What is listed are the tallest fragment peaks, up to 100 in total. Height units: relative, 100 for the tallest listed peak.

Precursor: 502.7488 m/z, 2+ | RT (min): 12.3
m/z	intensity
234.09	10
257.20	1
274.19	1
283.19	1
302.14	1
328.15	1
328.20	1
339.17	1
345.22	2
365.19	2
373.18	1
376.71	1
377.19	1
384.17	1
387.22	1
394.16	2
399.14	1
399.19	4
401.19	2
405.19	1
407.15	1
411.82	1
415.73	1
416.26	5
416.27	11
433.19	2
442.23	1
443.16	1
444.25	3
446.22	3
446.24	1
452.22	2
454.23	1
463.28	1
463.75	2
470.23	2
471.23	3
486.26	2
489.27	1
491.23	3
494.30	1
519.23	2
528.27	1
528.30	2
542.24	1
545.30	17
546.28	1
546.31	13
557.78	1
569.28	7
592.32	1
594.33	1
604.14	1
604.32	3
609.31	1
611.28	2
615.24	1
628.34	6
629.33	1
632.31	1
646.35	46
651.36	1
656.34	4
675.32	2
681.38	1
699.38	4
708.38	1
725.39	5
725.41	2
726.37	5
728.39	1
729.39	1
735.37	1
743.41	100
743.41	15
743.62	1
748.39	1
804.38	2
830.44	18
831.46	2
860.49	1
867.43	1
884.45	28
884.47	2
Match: C[Propionamide]SPTEAAVR
Conf.: near certain
Molecular formula: C40H69N13O15S; Explained intensity: 57%; Bonds covered: 7 of 8; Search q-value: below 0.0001; Organism: Homo sapiens; Neutral mass: 1003.483 Da
Explained peaks:
a2	234.09
y2	274.19
internal-TEA	302.14
internal-PTE	328.15
y3-NH3	328.20
y3	345.22
internal-PTEA	399.19
y8++	415.73
y4	416.26
internal-PTEAA	470.23
y5-NH3	528.27
y5	545.30
y6-H2O	628.34
y6-NH3	629.33
y6	646.35
y7-H2O	725.39
y7-NH3	726.37
y7	743.41
y8	830.44

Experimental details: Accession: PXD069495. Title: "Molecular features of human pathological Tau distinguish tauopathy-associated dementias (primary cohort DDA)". This one is from Homo sapiens. Experimental condition: material: cerebral cortex; clinical group: Alzheimer disease; extract: sarkosyl-insoluble fraction. The protease here was trypsin. Acquisition instrument: timsTOF Pro.